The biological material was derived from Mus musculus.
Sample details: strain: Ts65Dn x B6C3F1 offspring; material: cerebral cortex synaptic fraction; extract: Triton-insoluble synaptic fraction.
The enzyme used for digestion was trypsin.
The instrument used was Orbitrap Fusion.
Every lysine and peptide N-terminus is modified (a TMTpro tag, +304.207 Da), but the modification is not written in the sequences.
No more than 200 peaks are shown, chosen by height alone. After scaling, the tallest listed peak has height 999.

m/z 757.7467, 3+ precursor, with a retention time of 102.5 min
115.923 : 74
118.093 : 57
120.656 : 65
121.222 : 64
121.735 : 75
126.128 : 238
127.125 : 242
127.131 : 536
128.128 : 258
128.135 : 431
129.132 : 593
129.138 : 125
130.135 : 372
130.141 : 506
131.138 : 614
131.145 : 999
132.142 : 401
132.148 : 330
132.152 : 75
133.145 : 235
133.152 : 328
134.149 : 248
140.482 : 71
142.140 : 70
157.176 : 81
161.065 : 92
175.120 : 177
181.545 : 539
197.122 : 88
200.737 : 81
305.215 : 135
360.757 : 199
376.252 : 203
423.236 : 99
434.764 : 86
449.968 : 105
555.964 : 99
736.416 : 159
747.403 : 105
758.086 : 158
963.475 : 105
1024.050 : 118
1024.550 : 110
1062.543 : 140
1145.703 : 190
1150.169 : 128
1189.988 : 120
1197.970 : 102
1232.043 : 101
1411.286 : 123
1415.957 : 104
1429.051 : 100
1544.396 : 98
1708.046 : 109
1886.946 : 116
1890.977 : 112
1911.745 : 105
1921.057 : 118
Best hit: ANAGEESVM(+15.99)NLDKLR (90%)
PTMs: oxidation on M9
Calculated mass: 2270.2186 Da
Error: -0.1 ppm
Intensity explained: 69%
Cleavages seen: 6 of 14
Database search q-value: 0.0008
Taxon: Mus musculus
Order not fixed by the main ion series: N2-E5, E6-S7, M9-D12, K13-L14
Matched peaks: 131.145 is reporter, 131.138 is reporter, 129.132 is reporter, 127.131 is reporter, 130.141 is reporter, 128.135 is reporter, 132.142 is reporter, 130.135 is reporter, 132.148 is reporter, 133.152 is reporter, 128.128 is reporter, 134.149 is reporter, 127.125 is reporter, 126.128 is reporter, 133.145 is reporter, 376.252 is b1, 360.757 is y3++, 1145.703 is y7-CH4SO, 175.120 is y1, 736.416 is prec-CH4SO+++, 1062.543 is b8, 305.215 is cleaved tag, 129.138 is reporter, 747.403 is b5, 963.475 is b7, 132.152 is reporter